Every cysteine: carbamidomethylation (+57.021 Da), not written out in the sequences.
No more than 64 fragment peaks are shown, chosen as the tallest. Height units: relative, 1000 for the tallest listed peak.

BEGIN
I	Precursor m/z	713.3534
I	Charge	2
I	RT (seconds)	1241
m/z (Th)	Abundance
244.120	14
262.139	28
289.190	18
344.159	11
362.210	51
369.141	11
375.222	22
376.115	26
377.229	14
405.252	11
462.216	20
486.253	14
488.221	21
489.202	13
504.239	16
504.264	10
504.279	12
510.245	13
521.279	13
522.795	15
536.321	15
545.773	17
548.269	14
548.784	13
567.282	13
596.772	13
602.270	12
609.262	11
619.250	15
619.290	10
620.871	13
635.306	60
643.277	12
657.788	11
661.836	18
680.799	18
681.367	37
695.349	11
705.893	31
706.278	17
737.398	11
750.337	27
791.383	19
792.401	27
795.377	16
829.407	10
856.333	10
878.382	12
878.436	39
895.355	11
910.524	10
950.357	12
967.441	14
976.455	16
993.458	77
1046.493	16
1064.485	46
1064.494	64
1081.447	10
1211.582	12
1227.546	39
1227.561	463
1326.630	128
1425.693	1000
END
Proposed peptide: VVYADKDMEIDK
Assignment confidence: confident, 99%
Modified residues: none | Chemical formula: C62H100N14O22S | Calculated monoisotopic mass: 1424.6857 Da | Intensity explained: 75% | Species: Brucella abortus | Observed mass: 1424.692 Da | Order not shown by the fragments: D11-K12
Labelled peaks:
262.139  y2
375.222  y3
504.264  y4
635.306  y5
750.337  y6
878.436  y7
993.458  y8
1064.494  y9
1227.561  y10
1326.630  y11
362.210  b3
548.269  b5
791.383  b7
486.253  y4-H2O
488.221  y8-H2O(2+)
1046.493  y9-H2O
1425.693  parent
376.115  int. DME
489.202  int. DMEI

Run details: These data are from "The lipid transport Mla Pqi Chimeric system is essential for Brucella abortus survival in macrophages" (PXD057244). Biological source: Brucella abortus. Sample conditions: material: cell lysate; extract: Strep-tag affinity pull-down of MpcA (MagStrep XT beads). The protein sample was treated with trypsin for digestion. Analysis was carried out on timsTOF Pro.